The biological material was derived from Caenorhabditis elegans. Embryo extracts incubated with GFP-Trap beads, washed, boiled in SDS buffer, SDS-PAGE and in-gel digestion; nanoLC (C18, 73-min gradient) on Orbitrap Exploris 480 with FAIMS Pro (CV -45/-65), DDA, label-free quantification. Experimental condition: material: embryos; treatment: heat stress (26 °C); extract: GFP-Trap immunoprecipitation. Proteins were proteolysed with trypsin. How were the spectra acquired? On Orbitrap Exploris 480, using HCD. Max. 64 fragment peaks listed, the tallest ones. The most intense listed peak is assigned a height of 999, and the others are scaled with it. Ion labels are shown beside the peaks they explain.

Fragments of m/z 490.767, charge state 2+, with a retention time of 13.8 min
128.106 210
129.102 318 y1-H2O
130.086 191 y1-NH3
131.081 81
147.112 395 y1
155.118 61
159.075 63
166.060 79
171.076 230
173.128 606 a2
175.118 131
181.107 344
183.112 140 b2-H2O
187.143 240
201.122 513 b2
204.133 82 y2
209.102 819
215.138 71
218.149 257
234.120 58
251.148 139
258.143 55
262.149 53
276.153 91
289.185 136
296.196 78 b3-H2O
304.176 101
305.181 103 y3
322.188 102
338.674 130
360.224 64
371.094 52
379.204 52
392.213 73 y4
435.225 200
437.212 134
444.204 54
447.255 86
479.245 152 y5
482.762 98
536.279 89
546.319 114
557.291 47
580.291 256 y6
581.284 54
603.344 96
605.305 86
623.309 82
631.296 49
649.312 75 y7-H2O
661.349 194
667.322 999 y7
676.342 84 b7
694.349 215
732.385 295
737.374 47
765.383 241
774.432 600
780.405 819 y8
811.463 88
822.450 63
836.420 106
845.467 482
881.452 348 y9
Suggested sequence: VTISTSSTGK
Conf.: almost certain
Could also be: none found
Mods: none; Elemental formula: C40H73N11O17; Monoisotopic mass: 979.5186 Da; Intensity explained: 42%; Cleavages seen: 9 of 9; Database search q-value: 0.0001; Measured neutral mass: 979.519 Da; Stretches of unproven order: none